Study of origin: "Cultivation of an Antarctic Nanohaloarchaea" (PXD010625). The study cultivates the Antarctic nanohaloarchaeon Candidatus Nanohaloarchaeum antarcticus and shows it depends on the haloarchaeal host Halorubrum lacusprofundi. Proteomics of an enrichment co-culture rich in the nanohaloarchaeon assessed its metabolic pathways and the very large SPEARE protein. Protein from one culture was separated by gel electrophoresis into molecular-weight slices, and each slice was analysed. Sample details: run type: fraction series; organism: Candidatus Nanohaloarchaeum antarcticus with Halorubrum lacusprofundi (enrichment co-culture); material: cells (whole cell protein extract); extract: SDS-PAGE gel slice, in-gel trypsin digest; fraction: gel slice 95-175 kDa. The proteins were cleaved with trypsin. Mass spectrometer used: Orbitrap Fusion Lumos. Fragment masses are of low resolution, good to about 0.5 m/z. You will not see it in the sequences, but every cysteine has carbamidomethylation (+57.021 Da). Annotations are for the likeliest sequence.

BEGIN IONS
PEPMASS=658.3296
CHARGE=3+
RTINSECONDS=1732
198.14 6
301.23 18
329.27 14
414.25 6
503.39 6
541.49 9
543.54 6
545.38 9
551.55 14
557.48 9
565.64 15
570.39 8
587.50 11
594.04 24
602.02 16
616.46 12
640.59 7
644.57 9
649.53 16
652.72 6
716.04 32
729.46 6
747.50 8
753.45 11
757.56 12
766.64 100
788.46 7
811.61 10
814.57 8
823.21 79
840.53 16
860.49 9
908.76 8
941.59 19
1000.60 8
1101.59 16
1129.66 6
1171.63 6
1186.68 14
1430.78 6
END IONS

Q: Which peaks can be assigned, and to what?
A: 545.38 is y5, 616.46 is y6 +A, 753.45 is y7 +H, 840.53 is y8 +S, 941.59 is y9 +T, 1129.66 is y11 +GM, 565.64 is y11^2+, 1186.68 is y12 +G, 594.04 is y12^2+, 1430.78 is y14 +DE, 716.04 is y14^2+, 766.64 is y15^2+ +T, 823.21 is y16^2+ +I, 329.27 is b4, 649.53 is y13-H2O^2+, 757.56 is y15-H2O^2+, 198.14 is b3-H2O, 602.02 is b13-H2O^2+, 301.23 is a4, 414.25 is a5, 652.72 is precursor-H2O^3+

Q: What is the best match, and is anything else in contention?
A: ASGIITDEGGMTSHAAIVSR
Probability correct: 99%
Not ruled out: none in contention

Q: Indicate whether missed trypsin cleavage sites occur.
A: No missed sites.

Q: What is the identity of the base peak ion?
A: For m/z 766.64, the assignment is y15^2+: the last 15 residues (TDEGGMTSHAAIVSR), charge 2+.

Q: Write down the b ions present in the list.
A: b4.